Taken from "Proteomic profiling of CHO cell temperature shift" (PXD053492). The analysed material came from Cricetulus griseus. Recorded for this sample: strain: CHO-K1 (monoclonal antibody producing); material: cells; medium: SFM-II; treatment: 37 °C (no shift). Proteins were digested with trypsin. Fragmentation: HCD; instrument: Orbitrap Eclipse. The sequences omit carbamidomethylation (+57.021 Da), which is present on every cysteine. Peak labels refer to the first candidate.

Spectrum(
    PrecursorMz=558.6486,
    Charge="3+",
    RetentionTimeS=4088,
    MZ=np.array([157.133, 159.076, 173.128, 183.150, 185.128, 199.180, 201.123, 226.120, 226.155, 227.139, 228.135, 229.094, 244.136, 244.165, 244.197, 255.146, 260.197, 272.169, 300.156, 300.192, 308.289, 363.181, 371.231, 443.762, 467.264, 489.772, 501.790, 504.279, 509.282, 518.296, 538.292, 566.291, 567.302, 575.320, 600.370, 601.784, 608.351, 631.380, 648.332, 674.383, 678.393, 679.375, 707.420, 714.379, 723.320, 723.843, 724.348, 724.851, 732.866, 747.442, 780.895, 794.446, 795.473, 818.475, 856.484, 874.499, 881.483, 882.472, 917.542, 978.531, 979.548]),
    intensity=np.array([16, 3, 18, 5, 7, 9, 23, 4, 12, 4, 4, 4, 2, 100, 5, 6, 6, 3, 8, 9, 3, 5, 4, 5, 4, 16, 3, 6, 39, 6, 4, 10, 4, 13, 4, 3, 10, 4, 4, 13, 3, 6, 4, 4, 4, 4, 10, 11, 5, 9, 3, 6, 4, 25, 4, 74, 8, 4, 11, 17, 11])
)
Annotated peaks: 509.282 -> y5; 255.146 -> y5²⁺; 608.351 -> y6 +V; 707.420 -> y7 +V; 794.446 -> y8 +S; 881.483 -> y9 +S; 978.531 -> y10 +P; 489.772 -> y10²⁺; 185.128 -> b2 +LA; 201.123 -> y2-NH3; 566.291 -> b7-NH3; 678.393 -> b8-H2O; 679.375 -> b8-NH3; 157.133 -> a2; 228.135 -> internal-GGL; 229.094 -> internal-NGG
Proposed sequence: LANGGLGLPSSVVPGHAK, 0.90
PTMs: none
Elemental formula: C74H124N22O22
Theoretical neutral mass: 1672.9261 Da
Precursor error: -1.2 ppm
Matched intensity: 28%
Probable co-eluting peptide: SLVAFLKDPK/2 at m/z 559.33, with 244.165 -> y2; 300.192 -> b3; 371.231 -> b4; 518.296 -> b5; 600.370 -> y5; 631.380 -> b6; 747.442 -> y6; 818.475 -> y7; 874.499 -> b8; 917.542 -> y8